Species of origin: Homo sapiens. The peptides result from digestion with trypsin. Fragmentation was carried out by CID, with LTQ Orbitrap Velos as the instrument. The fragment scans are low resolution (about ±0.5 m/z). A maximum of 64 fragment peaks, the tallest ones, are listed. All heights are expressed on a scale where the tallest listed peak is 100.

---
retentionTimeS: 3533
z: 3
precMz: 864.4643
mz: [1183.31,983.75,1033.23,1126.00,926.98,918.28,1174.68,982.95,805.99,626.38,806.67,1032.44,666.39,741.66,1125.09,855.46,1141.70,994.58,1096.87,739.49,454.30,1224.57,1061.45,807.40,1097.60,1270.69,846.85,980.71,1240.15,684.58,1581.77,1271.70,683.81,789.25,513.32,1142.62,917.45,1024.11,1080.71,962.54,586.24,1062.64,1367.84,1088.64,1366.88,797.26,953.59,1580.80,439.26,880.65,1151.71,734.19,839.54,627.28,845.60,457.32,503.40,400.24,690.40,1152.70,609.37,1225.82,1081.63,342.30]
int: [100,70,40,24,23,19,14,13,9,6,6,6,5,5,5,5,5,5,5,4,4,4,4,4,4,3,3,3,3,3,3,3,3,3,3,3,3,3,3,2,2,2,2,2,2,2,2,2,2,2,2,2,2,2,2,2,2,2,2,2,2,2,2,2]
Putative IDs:
1. LIDGQVIQLEDGSAAYVQHVPIPK with an M+1 precursor (0.35)
2. LIDGQVIQLEDGSAAYVQ(+0.98)HVPIPK (0.25)
3. LIDGQVIQ(+0.98)LEDGSAAYVQHVPIPK (0.20)
4. anything else (0.20)
Observed mass: 2590.371 Da (M+1 peak)
Fragment ions (first sequence):
- y4, 454.30
- y6, 690.40
- y9, 1080.71
- y10, 1151.71
- y13, 1366.88
- y13^2, 683.81
- y14^2, 741.66
- y15^2, 805.99
- y17^2, 926.98
- y18^2, 982.95
- y20^2, 1096.87
- y21^2, 1125.09
- b3, 342.30
- b6, 626.38
- b7, 739.49
- b9, 980.71
- b11, 1224.57
- b9-H2O, 962.54
- b6+i, 627.28
- y9+i, 1081.63
- y13+i, 1367.84